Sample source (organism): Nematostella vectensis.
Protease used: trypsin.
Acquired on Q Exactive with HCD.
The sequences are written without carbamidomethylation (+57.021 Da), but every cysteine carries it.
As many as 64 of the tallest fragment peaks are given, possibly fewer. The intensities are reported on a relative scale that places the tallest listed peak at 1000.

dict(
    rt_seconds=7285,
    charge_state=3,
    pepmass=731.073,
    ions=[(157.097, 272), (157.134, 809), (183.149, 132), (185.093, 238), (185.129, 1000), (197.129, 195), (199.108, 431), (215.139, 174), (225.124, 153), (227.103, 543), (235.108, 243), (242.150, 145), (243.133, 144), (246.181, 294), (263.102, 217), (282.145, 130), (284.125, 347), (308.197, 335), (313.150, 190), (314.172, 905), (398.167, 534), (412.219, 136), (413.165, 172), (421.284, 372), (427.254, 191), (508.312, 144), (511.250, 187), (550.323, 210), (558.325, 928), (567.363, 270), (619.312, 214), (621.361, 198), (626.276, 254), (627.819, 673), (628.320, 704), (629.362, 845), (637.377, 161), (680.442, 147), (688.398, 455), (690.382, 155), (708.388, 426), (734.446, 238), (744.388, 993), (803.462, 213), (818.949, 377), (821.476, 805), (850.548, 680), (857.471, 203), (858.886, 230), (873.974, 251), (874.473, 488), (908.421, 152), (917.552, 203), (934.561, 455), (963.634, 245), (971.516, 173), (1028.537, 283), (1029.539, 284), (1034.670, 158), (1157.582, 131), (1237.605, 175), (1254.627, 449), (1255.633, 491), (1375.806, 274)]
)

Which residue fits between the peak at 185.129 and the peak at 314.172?
For a gap of 129.043, the match is glutamate (E), with residue mass 129.043.

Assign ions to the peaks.
246.181: y2+ +VK; 567.363: y5+ +HAI; 680.442: y6+ +L; 850.548: y8+ +GL; 963.634: y9+ +I; 1034.670: y10+ +A; 1375.806: y13+ +PDE; 688.398: y13++; 818.949: y16++ +SSS; 185.129: b2+ +AL; 314.172: b3+ +E; 427.254: b4+ +I; 873.974: y17-H2O++; 874.473: y17-NH3++; 157.134: a2+; 242.150: internal-AIG; 413.165: internal-PDEA

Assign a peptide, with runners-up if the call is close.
{"ALEIQSSSPDEAIGLLHAIVK": "secure, 99%"}